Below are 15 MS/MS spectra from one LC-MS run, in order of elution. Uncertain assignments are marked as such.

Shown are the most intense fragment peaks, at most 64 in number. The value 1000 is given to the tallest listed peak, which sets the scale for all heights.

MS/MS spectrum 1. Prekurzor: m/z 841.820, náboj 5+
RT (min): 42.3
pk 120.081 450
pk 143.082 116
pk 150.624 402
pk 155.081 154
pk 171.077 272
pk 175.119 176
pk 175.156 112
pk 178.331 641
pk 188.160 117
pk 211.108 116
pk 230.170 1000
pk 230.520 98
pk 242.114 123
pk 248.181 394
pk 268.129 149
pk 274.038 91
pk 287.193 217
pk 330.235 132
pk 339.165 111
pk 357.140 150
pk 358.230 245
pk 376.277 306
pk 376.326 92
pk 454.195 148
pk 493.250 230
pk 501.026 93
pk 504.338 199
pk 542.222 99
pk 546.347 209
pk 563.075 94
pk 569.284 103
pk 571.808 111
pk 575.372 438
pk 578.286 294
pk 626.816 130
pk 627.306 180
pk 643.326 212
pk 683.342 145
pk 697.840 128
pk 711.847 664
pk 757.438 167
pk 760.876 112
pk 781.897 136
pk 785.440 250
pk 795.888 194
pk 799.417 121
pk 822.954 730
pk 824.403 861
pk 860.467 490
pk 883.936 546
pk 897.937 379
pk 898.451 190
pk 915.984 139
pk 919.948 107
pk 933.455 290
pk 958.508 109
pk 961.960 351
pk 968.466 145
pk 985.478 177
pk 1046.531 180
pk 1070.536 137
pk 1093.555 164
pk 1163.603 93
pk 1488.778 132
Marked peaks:
376.277,y1
504.338,y3
575.372,y4
860.467,y7
1046.531,y9
822.954,y13²⁺
1093.555,y19²⁺
287.193,b1
358.230,b2
643.326,b5
493.250,b8²⁺
578.286,b10²⁺
626.816,b11²⁺
683.342,b12²⁺
711.847,b13²⁺
795.888,b15²⁺
824.403,b16²⁺
897.937,b17²⁺
933.455,b18²⁺
961.960,b19²⁺
968.466,b8-NH3
569.284,b10-H2O²⁺
330.235,a2
143.082,int. P[+15.9949]G-CO
155.081,int. GP
171.077,int. P[+15.9949]G
211.108,int. PP[+15.9949]
242.114,int. QP[+15.9949]
268.129,int. P[+15.9949]GP
339.165,int. P[+15.9949]GPA
357.140,int. AP[+15.9949]GD
454.195,int. PP[+15.9949]GAD
542.222,int. P[+15.9949]GADGQ
785.440,int. P[+15.9949]GAK[+229.1629]GE
120.081,immonium F
230.170,tag ion
Hits:
1. [+229.1629]-GAP[+15.9949]GDRGEP[+15.9949]GPP[+15.9949]GPAGFAGPP[+15.9949]GADGQP[+15.9949]GAK[+229.1629]GEP[+15.9949]GDAGAK[+229.1629] (likely, 70%)

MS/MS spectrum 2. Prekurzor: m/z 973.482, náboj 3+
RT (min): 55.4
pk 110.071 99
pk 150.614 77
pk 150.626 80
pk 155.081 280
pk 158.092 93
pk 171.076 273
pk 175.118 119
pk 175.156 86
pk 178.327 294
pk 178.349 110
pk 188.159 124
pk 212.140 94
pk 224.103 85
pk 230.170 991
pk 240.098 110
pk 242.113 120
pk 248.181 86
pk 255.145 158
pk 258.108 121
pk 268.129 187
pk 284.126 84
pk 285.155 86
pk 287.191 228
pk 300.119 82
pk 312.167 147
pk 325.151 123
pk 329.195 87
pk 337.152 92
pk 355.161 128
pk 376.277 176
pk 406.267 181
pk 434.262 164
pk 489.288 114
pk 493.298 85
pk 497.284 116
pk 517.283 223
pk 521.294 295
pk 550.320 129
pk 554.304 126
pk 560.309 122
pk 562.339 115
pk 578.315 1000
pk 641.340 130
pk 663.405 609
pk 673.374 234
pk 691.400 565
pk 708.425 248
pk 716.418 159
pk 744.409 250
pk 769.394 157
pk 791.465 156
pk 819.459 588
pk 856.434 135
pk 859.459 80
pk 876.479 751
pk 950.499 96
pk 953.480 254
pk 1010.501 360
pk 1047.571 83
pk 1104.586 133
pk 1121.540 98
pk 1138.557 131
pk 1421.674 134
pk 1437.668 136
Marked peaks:
175.118,y1
329.195,y3
497.284,y5
554.304,y6
641.340,y7
769.394,y9
856.434,y10
953.480,y11
1010.501,y12
1138.557,y13
1421.674,y16
287.191,b1
434.262,b2
521.294,b3
578.315,b4
691.400,b5
819.459,b6
876.479,b7
158.092,y1-NH3
255.145,y2-NH3
312.167,y3-NH3
1121.540,y13-NH3
560.309,b4-H2O
859.459,b7-NH3
406.267,a2
493.298,a3
550.320,a4
663.405,a5
791.465,a6
155.081,int. GP
171.076,int. P[+15.9949]G
224.103,int. GSP-H2O
240.098,int. EQ-H2O
242.113,int. GSP
258.108,int. EQ
268.129,int. GPP[+15.9949]
284.126,int. PGE
325.151,int. GPP[+15.9949]G
355.161,int. PP[+15.9949]GS
230.170,tag ion
Hits:
1. [+229.1629]-GFSGLQGPP[+15.9949]GPP[+15.9949]GSPGEQGPSGASGPAGPR (unlikely, 25%)
2. [+229.1629]-GFSGLQGPP[+15.9949]GPPGSP[+15.9949]GEQGPSGASGPAGPR (unlikely, 20%)
3. [+229.1629]-GFSGLQGPPGPP[+15.9949]GSP[+15.9949]GEQGPSGASGPAGPR (unlikely, 20%)

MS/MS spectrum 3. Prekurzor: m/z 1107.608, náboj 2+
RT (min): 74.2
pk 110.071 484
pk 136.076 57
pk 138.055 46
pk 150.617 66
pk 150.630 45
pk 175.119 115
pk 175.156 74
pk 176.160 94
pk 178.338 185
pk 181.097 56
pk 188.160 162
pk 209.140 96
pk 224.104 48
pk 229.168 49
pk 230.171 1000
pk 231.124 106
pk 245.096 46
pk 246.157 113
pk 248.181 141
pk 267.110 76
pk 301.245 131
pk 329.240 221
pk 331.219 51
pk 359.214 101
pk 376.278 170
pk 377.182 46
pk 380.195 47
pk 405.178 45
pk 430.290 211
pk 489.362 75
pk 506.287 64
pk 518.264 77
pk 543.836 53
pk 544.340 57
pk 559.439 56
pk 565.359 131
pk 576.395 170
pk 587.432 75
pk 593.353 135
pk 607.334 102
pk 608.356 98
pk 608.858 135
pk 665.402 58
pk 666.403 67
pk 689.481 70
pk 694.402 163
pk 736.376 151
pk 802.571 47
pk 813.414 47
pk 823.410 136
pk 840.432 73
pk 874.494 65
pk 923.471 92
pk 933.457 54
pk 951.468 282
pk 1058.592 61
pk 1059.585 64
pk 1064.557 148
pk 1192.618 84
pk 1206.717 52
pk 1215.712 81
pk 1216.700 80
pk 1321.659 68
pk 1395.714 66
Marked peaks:
175.119,y1
246.157,y2
587.432,b1
1215.712,b6
559.439,a1
110.071,immonium H
230.171,tag ion
Hits:
1. [+229.1629]-K[+229.1629]QELEEILHEMEAR as its M+1 isotope (possible, 55%)

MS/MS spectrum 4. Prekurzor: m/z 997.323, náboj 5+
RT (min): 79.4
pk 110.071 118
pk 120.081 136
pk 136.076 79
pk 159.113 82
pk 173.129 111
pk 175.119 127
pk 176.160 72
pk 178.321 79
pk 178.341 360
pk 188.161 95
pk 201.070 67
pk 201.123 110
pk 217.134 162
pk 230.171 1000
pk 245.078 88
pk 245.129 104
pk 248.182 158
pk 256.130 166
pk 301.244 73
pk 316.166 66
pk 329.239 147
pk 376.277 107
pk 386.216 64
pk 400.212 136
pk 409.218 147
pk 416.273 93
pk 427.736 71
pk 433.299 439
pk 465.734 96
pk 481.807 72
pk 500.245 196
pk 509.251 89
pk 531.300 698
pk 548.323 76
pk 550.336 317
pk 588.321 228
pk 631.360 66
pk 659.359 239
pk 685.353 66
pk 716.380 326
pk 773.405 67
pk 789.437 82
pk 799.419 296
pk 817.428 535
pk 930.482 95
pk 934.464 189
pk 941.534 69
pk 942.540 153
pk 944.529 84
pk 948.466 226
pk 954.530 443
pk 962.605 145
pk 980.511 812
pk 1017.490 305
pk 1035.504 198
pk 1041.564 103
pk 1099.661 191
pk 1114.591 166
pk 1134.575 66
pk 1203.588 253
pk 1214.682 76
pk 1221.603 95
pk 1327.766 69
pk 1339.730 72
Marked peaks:
376.277,y1
433.299,y2
548.323,y3
962.605,y5
481.807,y5²⁺
1099.661,y6
550.336,y6²⁺
1214.682,y7
1327.766,y8
329.239,b1
416.273,b2
531.300,b3
588.321,b4
659.359,b5
716.380,b6
817.428,b7
948.466,b8
1035.504,b9
1134.575,b10
1221.603,b11
799.419,b7-H2O
1017.490,b9-H2O
1203.588,b11-H2O
301.244,a1
631.360,a5
789.437,a7
173.129,int. SL-CO
201.123,int. SL
217.134,int. PF-CO
245.078,int. DE
245.129,int. PF
316.166,int. PFA
110.071,immonium H
120.081,immonium F
230.171,tag ion
Hits:
1. [+229.1629]-VSN[+0.9840]GAGTMSVSLVADENPFAQGALK[+229.1629]SEDC[+57.0215]FILDHGK[+229.1629]DGK[+229.1629] (probable, 90%)
PTMs: a TMT 6/10/11-plex tag on the N-terminus, deamidation on N3, a TMT 6/10/11-plex tag on K25, carbamidomethylation on C29, a TMT 6/10/11-plex tag on K36 and a TMT 6/10/11-plex tag on K39
Residues whose order the peaks leave open: L12-I31, G35-K36

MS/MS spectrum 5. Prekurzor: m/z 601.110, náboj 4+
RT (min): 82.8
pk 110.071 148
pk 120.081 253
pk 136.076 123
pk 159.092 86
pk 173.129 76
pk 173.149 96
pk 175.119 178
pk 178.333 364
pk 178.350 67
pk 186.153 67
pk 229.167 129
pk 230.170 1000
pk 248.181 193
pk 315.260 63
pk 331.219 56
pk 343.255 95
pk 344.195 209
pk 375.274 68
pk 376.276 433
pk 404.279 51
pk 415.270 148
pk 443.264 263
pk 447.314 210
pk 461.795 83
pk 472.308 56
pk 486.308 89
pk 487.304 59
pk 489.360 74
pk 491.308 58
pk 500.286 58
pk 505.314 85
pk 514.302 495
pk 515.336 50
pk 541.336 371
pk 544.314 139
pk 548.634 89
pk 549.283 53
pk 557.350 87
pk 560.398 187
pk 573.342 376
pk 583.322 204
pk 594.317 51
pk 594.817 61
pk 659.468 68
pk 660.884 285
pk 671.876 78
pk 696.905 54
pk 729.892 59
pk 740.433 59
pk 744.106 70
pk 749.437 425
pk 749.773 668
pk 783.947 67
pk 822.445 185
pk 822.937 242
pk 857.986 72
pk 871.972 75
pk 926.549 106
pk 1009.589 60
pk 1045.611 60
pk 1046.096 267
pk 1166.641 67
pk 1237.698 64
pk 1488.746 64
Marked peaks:
376.276,y1
447.314,y2
560.398,y3
659.468,y4
696.905,y11²⁺
740.433,y12²⁺
783.947,y13²⁺
331.219,b1
461.795,b4²⁺
1009.589,b5
505.314,b5²⁺
671.876,b8²⁺
822.445,b11²⁺
871.972,b12²⁺
120.081,immonium F
230.170,tag ion
Hits:
1. [+229.1629]-TK[+229.1629]FSSPVDMLGVVLAK[+229.1629] with a sodium ion in place of a proton (+21.982 Da); the site is not settled (probable, 90%)

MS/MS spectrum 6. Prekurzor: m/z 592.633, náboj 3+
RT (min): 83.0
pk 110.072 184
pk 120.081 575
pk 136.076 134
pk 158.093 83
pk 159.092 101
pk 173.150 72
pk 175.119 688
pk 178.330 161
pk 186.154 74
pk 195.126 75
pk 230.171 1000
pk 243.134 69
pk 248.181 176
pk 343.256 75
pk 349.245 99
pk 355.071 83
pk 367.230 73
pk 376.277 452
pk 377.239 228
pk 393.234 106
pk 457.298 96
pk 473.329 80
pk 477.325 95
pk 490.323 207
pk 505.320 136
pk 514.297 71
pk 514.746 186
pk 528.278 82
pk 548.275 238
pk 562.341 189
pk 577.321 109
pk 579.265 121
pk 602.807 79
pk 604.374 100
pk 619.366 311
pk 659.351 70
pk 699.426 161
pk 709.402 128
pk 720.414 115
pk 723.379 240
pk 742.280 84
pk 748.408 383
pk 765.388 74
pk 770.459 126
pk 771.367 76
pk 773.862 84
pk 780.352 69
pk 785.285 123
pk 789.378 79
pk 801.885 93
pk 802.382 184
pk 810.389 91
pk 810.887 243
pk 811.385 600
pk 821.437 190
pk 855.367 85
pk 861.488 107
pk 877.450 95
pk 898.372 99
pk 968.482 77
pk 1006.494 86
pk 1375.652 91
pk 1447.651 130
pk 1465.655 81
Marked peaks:
175.119,y1
514.746,y8²⁺
579.265,y9²⁺
377.239,b1
490.323,b2
619.366,b3
748.408,b4
861.488,b5
158.093,y1-NH3
785.285,y6-NH3
898.372,y7-NH3
349.245,a1
720.414,a4
120.081,immonium F
230.171,tag ion
Hits:
1. [+229.1629]-FLEELLTTQC[+57.0215]DR plus a sodium ion in place of a proton (+21.982 Da), site not determined (probable, 90%)

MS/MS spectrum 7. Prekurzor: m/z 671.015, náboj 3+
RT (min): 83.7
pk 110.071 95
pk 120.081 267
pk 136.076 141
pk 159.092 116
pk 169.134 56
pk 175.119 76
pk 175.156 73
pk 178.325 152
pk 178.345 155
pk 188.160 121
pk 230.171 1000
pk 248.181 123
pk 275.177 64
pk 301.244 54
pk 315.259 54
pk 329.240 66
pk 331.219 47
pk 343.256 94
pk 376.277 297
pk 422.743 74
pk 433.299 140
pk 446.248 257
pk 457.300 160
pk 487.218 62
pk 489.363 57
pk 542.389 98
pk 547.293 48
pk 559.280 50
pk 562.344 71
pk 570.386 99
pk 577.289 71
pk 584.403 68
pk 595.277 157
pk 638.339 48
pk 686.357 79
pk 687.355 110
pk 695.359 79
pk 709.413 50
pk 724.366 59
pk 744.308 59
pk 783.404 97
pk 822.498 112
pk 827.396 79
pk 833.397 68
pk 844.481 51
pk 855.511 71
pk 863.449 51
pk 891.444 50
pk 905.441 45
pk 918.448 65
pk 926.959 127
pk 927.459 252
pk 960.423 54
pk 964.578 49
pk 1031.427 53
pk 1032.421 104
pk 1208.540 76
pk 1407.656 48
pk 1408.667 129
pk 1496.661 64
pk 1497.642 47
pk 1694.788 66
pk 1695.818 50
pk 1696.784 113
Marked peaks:
376.277,y1
433.299,y2
562.344,y3
709.413,y4
822.498,y5
783.404,y11²⁺
331.219,b1
446.248,b2
577.289,b3
724.366,b4
559.280,b3-H2O
120.081,immonium F
230.171,tag ion
Hits:
1. [+229.1629]-TDMFQTVDLFEGK[+229.1629] and a sodium ion in place of a proton (+21.982 Da), position not fixed by the fragments (probable, 90%)

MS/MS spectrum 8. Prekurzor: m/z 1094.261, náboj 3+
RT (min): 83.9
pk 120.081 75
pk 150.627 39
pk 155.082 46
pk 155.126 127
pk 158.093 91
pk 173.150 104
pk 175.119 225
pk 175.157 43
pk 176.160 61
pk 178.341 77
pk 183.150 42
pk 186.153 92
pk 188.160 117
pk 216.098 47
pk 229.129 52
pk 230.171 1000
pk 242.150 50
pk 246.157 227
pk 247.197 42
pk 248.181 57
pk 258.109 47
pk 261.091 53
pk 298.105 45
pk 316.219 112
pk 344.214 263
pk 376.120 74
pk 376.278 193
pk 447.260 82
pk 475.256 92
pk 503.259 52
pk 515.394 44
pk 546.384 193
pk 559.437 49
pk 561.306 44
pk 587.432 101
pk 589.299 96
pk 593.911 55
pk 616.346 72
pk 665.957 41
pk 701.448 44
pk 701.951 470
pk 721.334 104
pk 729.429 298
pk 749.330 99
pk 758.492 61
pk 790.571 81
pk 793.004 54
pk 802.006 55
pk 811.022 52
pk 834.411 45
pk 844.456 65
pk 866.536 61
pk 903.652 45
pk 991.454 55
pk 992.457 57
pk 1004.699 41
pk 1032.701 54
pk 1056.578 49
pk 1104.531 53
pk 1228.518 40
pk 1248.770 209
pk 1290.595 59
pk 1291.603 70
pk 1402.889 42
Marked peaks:
175.119,y1
246.157,y2
503.259,y4
616.346,y5
729.429,y6
844.456,y7
1104.531,y9
1290.595,y11
587.432,b1
593.911,b4²⁺
1402.889,b6
701.951,b6²⁺
758.492,b7²⁺
802.006,b8²⁺
158.093,y1-NH3
229.129,y2-NH3
793.004,b8-H2O²⁺
559.437,a1
376.120,int. MED
230.171,tag ion
1291.603,y11 iso1
Hits:
1. [+229.1629]-K[+229.1629]K[+229.1629]LETDISQMQGEMEDILQEAR as its M+1 isotope (probable, 95%)
PTMs: a TMT 6/10/11-plex tag on the N-terminus, a TMT 6/10/11-plex tag on K1 and a TMT 6/10/11-plex tag on K2
Residues whose order the peaks leave open: K2-E4, T5-D6, Q9-Q11, G12-E13, M14-E15, Q19-E20

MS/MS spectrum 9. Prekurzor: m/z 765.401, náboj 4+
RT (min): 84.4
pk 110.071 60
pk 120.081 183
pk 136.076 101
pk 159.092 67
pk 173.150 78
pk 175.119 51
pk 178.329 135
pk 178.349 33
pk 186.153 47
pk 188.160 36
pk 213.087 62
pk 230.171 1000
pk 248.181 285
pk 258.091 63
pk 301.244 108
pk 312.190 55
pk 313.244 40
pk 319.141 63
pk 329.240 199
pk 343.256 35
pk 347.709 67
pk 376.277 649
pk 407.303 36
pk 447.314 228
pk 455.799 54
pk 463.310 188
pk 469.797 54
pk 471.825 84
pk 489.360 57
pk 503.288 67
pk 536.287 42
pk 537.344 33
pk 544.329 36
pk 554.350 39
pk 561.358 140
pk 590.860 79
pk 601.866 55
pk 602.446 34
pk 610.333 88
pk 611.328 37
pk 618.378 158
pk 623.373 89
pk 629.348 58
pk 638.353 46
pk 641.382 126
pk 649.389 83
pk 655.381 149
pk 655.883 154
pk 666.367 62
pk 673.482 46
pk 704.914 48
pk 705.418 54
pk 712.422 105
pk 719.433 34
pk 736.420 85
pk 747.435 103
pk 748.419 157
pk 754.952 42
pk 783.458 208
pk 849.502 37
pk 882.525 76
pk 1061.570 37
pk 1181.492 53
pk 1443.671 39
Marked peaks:
376.277,y1
463.310,y2
649.389,y3
736.420,y4
849.502,y5
329.240,b1
554.350,b4
641.382,b5
712.422,b6
783.458,b7
882.525,b8
623.373,b5-H2O
301.244,a1
120.081,immonium F
136.076,immonium Y
159.092,immonium W
230.171,tag ion
Hits:
1. [+229.1629]-VPAGSAAVFPC[+57.0215]IASGYPTPDISWSK[+229.1629] with a sodium ion in place of a proton (+21.982 Da); the site is not settled (possible, 40%)

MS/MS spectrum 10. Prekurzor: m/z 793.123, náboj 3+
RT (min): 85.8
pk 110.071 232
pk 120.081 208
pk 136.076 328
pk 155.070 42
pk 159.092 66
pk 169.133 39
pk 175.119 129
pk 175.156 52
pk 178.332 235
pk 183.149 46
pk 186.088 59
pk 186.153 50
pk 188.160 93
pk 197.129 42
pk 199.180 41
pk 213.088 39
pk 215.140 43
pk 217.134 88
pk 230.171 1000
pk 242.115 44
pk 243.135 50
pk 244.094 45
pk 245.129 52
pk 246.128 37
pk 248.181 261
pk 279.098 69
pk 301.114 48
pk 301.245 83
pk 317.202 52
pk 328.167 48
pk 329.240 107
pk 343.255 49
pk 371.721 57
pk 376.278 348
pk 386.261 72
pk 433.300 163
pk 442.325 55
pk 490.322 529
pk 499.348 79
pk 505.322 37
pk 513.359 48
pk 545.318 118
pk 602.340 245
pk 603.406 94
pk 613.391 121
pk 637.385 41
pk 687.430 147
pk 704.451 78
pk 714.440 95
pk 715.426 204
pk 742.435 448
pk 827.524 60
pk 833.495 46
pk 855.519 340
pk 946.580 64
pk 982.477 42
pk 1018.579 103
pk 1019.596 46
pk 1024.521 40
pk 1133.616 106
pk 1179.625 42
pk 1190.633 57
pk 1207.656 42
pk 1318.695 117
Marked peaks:
376.278,y1
433.300,y2
490.322,y3
603.406,y4
704.451,y5
833.495,y6
946.580,y7
329.240,b1
386.261,b2
499.348,b3
613.391,b4
742.435,b5
855.519,b6
1018.579,b7
1133.616,b8
1190.633,b9
1318.695,b10
687.430,y5-NH3
301.245,a1
714.440,a5
827.524,a6
186.088,int. GQ
197.129,int. TI-H2O
215.140,int. TI
243.135,int. EL
244.094,int. NE
279.098,int. YN[+0.9840]
301.114,int. N[+0.9840]GQ
136.076,immonium Y
230.171,tag ion
Hits:
1. [+229.1629]-VGLNELYN[+0.9840]GQILETIGGK[+229.1629] (confident, 99%)
PTMs: a TMT 6/10/11-plex tag on the N-terminus, deamidation on N8 and a TMT 6/10/11-plex tag on K18
Residues whose order the peaks leave open: none

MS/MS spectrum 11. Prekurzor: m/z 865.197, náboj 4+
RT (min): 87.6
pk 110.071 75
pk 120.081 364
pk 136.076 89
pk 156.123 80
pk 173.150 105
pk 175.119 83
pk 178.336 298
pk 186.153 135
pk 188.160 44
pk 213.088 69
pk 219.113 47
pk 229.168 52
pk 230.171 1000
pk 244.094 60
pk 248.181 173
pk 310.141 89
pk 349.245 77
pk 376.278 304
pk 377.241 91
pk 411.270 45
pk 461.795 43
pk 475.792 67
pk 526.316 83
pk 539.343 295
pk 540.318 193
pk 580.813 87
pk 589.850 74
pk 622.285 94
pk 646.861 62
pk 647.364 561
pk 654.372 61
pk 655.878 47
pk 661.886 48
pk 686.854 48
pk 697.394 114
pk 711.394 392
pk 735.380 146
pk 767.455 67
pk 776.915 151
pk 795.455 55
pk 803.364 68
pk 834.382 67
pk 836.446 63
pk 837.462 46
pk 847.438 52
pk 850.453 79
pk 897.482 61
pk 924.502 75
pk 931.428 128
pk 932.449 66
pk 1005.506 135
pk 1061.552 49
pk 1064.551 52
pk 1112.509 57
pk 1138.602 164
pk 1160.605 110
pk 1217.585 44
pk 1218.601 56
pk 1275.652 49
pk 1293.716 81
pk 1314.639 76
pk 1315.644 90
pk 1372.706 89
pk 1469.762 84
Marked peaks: none
Hits: no reliable match

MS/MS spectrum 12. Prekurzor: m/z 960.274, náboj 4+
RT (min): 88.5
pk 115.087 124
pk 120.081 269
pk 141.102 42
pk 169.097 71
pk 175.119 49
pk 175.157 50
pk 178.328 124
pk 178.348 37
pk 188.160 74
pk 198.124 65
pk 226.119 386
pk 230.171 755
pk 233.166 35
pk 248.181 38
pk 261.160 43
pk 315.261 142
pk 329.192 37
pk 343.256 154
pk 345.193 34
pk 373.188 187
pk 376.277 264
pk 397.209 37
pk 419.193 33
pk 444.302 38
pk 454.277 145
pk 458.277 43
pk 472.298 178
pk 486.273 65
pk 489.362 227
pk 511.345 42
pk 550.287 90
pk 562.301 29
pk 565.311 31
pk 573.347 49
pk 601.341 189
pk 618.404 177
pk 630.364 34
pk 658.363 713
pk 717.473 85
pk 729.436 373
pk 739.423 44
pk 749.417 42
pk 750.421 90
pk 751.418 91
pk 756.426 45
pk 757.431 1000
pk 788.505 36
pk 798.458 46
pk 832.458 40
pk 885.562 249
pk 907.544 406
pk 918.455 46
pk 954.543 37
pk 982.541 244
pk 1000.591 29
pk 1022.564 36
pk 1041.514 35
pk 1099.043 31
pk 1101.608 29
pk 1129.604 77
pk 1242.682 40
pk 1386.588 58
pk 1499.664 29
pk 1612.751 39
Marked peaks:
376.277,y1
489.362,y2
618.404,y3
717.473,y4
788.505,y5
885.562,y6
1022.564,y7
343.256,b1
472.298,b2
601.341,b3
658.363,b4
757.431,b5
982.541,b7
1129.604,b8
739.423,b5-H2O
315.261,a1
444.302,a2
573.347,a3
630.364,a4
729.436,a5
954.543,a7
141.102,int. PA-CO
169.097,int. PA
198.124,int. PQ-CO
226.119,int. PQ
233.166,int. FL-CO
261.160,int. FL
373.188,int. PQF
397.209,int. PAVE
486.273,int. PQFL
120.081,immonium F
230.171,tag ion
Hits:
1. [+229.1629]-IEEGVPQFLVLISSGK[+229.1629]SDDEVDDPAVELK[+229.1629] and a sodium ion in place of a proton (+21.982 Da), position not fixed by the fragments (probable, 90%)

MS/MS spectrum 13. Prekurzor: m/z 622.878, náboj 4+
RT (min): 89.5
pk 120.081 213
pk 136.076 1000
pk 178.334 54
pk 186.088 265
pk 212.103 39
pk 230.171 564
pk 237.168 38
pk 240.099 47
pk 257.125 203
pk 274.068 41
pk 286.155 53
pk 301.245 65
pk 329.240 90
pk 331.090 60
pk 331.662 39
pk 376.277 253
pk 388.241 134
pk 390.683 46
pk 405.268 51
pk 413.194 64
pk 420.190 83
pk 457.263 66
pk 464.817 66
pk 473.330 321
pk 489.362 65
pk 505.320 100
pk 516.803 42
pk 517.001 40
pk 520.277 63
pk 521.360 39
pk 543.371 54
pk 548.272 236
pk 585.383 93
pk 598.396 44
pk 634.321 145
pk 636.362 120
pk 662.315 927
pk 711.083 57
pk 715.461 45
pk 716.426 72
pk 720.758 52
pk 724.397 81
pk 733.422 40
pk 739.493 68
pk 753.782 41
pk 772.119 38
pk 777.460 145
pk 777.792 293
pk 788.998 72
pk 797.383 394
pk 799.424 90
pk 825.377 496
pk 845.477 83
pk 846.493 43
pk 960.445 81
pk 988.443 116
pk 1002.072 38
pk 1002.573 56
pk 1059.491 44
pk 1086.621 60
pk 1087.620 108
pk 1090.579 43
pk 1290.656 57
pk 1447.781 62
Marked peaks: none
Hits: no peptide assigned

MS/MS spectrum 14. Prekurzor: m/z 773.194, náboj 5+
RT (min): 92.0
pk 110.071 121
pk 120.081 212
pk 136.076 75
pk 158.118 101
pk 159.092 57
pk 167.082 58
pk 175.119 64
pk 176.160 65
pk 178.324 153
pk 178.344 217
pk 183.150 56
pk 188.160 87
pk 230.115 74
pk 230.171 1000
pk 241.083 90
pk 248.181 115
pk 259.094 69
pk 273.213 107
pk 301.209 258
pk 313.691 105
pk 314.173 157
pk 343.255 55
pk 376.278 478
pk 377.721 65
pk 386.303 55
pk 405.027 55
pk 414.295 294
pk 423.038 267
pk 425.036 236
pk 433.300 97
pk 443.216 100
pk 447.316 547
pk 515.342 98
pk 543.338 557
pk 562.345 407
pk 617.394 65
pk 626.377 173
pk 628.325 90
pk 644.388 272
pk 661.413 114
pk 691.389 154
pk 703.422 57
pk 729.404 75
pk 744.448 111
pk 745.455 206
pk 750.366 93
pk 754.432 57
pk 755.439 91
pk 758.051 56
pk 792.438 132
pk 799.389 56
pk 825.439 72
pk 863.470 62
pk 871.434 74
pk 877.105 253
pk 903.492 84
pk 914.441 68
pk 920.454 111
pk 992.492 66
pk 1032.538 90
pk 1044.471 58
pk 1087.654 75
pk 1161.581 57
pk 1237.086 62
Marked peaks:
376.278,y1
447.316,y2
562.345,y3
691.389,y4
792.438,y5
863.470,y6
628.325,y9²⁺
750.366,y11²⁺
871.434,y13²⁺
992.492,y15²⁺
301.209,b1
414.295,b2
543.338,b3
644.388,b4
903.492,b6
1032.538,b7
1161.581,b8
825.439,b10²⁺
626.377,b4-H2O
754.432,b5-H2O
273.213,a1
386.303,a2
515.342,a3
230.115,int. TQ
241.083,int. EE-H2O
259.094,int. EE
230.171,tag ion
Hits:
1. [+229.1629]-ALETQMEEMK[+229.1629]TQLEELEDELQATEDAK[+229.1629] and a sodium ion in place of a proton (+21.982 Da), position not fixed by the fragments (probable, 90%)

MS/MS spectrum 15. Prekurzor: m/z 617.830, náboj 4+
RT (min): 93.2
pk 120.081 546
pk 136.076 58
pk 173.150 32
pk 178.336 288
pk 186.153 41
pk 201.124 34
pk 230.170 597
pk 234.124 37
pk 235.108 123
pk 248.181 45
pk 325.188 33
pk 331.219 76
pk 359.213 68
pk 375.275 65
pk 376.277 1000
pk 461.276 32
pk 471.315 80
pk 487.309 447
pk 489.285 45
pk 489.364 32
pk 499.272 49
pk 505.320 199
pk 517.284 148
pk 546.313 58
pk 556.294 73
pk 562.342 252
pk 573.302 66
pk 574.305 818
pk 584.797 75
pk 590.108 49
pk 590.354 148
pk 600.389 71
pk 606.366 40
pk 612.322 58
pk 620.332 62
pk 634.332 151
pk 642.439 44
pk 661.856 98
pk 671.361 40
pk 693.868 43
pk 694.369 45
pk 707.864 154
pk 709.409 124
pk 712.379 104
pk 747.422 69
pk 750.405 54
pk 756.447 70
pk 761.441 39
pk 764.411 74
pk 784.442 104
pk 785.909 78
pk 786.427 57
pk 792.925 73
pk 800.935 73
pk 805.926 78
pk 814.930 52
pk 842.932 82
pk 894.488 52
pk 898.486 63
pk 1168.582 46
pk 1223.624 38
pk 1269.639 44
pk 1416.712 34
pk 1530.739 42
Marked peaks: none
Hits: unidentified

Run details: The sample material stems from Homo sapiens. The study screens proteins in lower extremity arteries from patients with type 2 diabetes and from non-diabetic controls to find therapeutic targets for diabetic vascular complications. Three diabetic and three control artery samples, obtained at amputation, were labelled with a 6-plex TMT and measured together in repeated injections. Lower extremity artery tissue from amputations; proteins digested and TMT6-labelled, pooled, analysed by LC-MS/MS on a TripleTOF 5600 with a 95 min gradient, two repeat injections. Experimental condition: material: lower extremity artery. For digestion, trypsin was used. Precursors were fragmented using HCD; instrument: TripleTOF 5600.